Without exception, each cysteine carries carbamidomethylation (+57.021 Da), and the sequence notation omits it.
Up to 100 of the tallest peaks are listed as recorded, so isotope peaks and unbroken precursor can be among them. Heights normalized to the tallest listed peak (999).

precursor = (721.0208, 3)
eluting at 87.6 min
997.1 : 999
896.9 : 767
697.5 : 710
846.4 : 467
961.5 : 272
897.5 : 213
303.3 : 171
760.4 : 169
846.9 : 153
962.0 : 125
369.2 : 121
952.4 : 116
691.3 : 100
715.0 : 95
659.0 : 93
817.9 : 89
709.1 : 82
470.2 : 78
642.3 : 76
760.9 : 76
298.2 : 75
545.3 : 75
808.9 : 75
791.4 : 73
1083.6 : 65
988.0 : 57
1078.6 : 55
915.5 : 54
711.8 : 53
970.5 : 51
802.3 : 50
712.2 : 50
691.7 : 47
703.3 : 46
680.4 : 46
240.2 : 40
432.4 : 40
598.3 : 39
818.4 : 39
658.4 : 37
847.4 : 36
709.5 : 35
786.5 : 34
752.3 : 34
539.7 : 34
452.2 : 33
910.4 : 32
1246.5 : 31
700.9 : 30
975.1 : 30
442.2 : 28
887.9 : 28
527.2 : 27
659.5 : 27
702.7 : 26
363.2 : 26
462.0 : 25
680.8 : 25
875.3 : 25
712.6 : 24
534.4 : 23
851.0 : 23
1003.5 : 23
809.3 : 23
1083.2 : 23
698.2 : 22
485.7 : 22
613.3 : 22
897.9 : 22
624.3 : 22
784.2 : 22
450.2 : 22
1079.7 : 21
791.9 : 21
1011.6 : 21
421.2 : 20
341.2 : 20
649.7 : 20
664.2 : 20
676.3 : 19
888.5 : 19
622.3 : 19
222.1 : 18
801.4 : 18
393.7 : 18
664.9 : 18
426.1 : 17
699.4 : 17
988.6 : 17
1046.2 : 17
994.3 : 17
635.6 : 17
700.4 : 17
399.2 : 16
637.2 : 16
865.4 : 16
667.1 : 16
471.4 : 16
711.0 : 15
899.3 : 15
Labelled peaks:
y2: 303.3
y3: 432.4
y4: 545.3
y5: 658.4
y6: 786.5
y7: 915.5
y8: 1078.6
y12++: 760.4
y13++: 817.9
y14++: 846.4
y15++: 896.9
y16++: 961.5
y17++: 997.1
y18+++: 697.5
b3: 240.2
b4: 369.2
b5: 470.2
b6: 527.2
b7: 642.3
b8: 802.3
b10: 970.5
b11: 1083.6
b12: 1246.5
b5-H2O: 452.2
b10-H2O or y16-H2O++: 952.4
p-H2O+++: 715.0
y8 isotope: 1079.7
Likeliest peptide: APAETGDCPALYEQLLEKR (confidence 99%)
Modified residues: only the fixed ones
Calculated monoisotopic mass: 2160.0521 Da
Matched intensity: 64%
Cleavages seen: 16 of 18
Protein match: Centrosomal protein of 162 kDa (AB1Y20_020749, A0AB34JYA7)
Precursor neutral mass: 2160.041 Da
Residues the ladder does not order: P9-A10, K18-R19

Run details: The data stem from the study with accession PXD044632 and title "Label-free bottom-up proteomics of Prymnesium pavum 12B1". This sample is of Prymnesium parvum origin. Recorded for this sample: strain: 12B1; material: lyophilized cell pellet; extract: tryptic peptides (urea/SDS lysate). Enzymatic digestion was performed using trypsin. The instrument was Orbitrap Fusion, and the fragmentation method was CID. Fragment masses are of low resolution, good to about 0.5 m/z.